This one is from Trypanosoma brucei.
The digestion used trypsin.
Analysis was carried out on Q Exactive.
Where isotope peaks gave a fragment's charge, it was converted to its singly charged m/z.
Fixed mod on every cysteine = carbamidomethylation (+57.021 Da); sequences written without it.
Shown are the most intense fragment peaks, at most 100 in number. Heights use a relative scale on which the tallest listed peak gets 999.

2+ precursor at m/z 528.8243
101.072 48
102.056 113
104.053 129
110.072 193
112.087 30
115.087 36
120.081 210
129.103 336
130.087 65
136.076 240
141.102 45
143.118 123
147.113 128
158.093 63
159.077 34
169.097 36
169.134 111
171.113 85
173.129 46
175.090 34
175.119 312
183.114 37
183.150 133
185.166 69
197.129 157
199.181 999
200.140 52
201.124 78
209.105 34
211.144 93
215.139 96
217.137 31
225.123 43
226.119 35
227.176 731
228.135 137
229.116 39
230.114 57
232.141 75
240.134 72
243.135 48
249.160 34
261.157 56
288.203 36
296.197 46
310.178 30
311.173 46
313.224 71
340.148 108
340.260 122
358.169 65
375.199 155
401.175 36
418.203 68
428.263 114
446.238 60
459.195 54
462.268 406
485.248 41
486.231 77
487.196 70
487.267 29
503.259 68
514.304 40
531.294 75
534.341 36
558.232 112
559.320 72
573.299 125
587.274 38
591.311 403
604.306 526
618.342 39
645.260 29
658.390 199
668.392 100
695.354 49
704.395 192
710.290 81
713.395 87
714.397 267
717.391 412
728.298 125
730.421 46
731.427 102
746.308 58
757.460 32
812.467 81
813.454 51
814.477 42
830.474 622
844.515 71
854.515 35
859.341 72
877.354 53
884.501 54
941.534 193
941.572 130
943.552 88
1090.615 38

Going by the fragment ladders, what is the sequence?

A precursor at m/z 528.8243 with charge 2+ means a neutral mass of 1055.634 Da.

y series, C-terminal residue first, counted from water plus a proton (19.018):
y1 147.113: +128.095 = K
y2 261.157: +114.044 = N
y3 375.199: +114.042 = N
y4 503.259: +128.060 = Q
y5 604.306: +101.047 = T
y6 717.391: +113.085 = L/I
y7 830.474: +113.083 = L/I
y8 943.552: +113.078 = L/I
Mass difference, last y ion to MH+: 113.09 = L/I

The b series is read from the N-terminus and starts from a proton (1.007):
b2 227.176: +226.169 = tentatively L/I + L/I
b3 340.260: +113.084 = L/I

Record: peptide LLLLTQNNK, matched; mass 1055.634 Da, calculated. The mass differences alone cannot distinguish L from I.

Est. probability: 0.99
Fragment matches:
ion	m/z
y1 +K	147.113
y2 +N	261.157
y3 +N	375.199
y4 +Q	503.259
y5 +T	604.306
y6 +L	717.391
y7 +L	830.474
y8 +L	943.552
b2 +LL	227.176
b3 +L	340.260
y1-H2O	129.103
y1-NH3	130.087
y3-NH3	358.169
y4-H2O	485.248
y4-NH3	486.231
y5-NH3	587.274
y7-H2O	812.467
y7-NH3	813.454
a2	199.181
Q immonium	101.072